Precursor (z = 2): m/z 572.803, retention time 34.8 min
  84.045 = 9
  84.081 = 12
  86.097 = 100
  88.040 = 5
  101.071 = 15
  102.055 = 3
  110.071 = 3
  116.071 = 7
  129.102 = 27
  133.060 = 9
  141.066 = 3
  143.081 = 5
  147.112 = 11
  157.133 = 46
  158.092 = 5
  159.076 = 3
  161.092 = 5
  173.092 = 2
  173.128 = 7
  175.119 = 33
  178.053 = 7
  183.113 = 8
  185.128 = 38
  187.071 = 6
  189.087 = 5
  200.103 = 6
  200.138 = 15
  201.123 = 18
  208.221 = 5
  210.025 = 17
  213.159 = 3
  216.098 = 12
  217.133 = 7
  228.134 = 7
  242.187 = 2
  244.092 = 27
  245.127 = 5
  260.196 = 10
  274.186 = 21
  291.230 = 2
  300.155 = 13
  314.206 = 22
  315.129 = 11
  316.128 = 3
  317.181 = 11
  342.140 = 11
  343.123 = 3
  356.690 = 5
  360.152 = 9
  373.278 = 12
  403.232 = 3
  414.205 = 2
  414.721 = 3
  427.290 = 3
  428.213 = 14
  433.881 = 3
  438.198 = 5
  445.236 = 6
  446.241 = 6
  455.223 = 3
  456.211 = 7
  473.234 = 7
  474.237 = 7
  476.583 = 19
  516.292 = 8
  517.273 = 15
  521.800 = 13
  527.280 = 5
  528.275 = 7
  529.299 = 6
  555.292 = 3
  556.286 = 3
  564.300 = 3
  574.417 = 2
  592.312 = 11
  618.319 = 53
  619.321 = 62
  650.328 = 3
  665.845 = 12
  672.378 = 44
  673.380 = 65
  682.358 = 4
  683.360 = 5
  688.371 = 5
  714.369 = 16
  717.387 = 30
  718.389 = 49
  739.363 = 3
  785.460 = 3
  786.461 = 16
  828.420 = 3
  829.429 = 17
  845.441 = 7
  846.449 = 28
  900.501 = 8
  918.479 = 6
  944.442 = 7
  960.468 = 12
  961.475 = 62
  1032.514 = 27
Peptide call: LADQVTNEVR - secure, 99%
Matched intensity: 33% | Backbone bonds with an ion: 8 of 9 | Species: Amycolatopsis mediterranei | Order taken from the database: L1-A2
Explained peaks: immonium L/I = 86.10 | y5 = 618.32 | a2 = 157.13 | b2 = 185.13 | y1 = 175.12 | y6 = 717.39 | y2 = 274.19 | y4 = 517.27 | immonium Q = 101.07 | b4 = 428.21 | b3 = 300.16 | y8 = 960.47 | internal-ADQ = 315.13 | immonium E-H2O = 84.05 | y7 = 845.44 | b5 = 527.28 | y1-NH3 = 158.09 | immonium D = 88.04 | y7-NH3 = 828.42 | immonium E = 102.06 | y3 = 403.23
Probable second peptide in the scan: SGTNIVGGVNAR/2 at m/z 572.81, with b4 = 360.15 | b5 = 473.23 | y5 = 516.29 | y7 = 672.38 | y8 = 785.46

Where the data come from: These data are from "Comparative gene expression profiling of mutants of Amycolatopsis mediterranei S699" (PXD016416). Material from Amycolatopsis mediterranei S699 was analysed. Peptides were produced with trypsin as the protease. Note that the instrument was Q Exactive.